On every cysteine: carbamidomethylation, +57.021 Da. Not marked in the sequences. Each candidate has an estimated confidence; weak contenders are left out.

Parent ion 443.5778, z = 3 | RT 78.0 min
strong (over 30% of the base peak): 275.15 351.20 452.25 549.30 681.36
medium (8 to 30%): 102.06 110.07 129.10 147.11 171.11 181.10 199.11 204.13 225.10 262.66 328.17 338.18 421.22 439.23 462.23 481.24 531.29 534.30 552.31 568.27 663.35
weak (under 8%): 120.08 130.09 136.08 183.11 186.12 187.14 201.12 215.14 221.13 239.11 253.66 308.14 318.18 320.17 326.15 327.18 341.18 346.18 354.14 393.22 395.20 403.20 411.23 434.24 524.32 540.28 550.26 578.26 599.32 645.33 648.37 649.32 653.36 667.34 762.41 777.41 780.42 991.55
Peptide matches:
#1 ISHTIEVPTFGK (confidence 99%)
PTMs: none; Molecular formula: C61H97N15O18; Calculated monoisotopic mass: 1327.7136 Da; Bonds covered: 10 of 11; Protein: Apolipoprotein B-100 (APOB, P04114); Protein positions: 2746-2757; Protein's organism: Homo sapiens; Precursor neutral mass: 1327.712 Da; Order not fixed by the main ion series: I1-S2
Fragment ions: 147.11 y1, 204.13 y2, 351.20 y3, 452.25 y4, 549.30 y5, 275.15 y5(2+), 648.37 y6, 777.41 y7, 991.55 y9, 201.12 b2, 338.18 b3, 439.23 b4, 552.31 b5, 681.36 b6, 341.18 b6(2+), 780.42 b7, 129.10 y1-18, 130.09 y1-17, 186.12 y2-18, 434.24 y4-18, 531.29 y5-18, 599.32 y11-18(2+), 183.11 b2-18, 320.17 b3-18, 421.22 b4-18, 534.30 b5-18, 663.35 b6-18, 762.41 b7-18, 411.23 a4, 524.32 a5, 653.36 a6, 171.11 internal PT-28, 181.10 internal PT-18, 187.14 internal TI-28, 199.11 internal PT, 215.14 internal TI, 225.10 internal SH, 239.11 internal HT, 308.14 internal SHT-18, 326.15 internal SHT, 328.17 internal PTF-18, 346.18 internal PTF, 403.20 internal PTFG, 481.24 internal HTIE, 102.06 Imm-E, 110.07 Imm-H, 120.08 Imm-F

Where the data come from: Sample species: Homo sapiens. Fragmentation: HCD.